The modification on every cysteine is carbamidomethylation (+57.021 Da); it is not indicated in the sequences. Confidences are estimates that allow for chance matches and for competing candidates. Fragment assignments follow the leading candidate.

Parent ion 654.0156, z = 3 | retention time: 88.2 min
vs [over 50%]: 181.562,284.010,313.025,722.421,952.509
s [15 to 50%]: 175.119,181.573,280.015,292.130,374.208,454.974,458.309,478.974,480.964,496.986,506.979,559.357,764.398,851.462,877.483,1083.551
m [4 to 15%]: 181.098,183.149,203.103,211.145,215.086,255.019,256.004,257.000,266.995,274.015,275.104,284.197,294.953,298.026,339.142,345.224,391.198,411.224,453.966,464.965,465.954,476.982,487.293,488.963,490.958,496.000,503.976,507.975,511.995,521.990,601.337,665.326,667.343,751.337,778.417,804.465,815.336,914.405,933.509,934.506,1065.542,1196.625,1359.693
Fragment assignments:
175.119  y1 +R
345.224  y2 +K[Acetyl]
458.309  y3 +L
559.357  y4 +T
722.421  y5 +Y
851.462  y6 +E
952.509  y7 +T
1083.551  y8 +M
1196.625  y9 +L
1359.693  y10 +Y
292.130  b2 +YQ
391.198  b3 +V
601.337  b5 +PL
764.398  b6 +Y
877.483  b7 +L
934.506  y7-H2O
1065.542  y8-H2O
275.104  b2-NH3
374.208  internal PLY
487.293  internal PLYL
ID: YQVPLYLMTEYTLK[Acetyl]R
Conf.: secure, 99%
Next best: n/a
Monoisotopic mass: 1959.0176 Da
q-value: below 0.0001
Protein match: Epsin-5 (ENT5, Q03769)
Residues: 61-75
Taxon: Saccharomyces cerevisiae
Neutral mass: 1959.025 Da
Stretches of unproven order: Y1-Q2, P4-L5

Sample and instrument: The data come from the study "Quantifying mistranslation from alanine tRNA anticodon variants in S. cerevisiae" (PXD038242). Species sampled: Saccharomyces cerevisiae. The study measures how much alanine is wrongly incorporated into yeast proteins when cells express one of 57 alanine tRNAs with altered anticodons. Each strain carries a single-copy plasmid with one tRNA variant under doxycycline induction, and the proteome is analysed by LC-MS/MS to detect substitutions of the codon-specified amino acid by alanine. Sample details: material: cells; medium: medium lacking leucine and uracil. Enzyme: trypsin. Instrument used: Orbitrap Eclipse. Fragmentation used: HCD.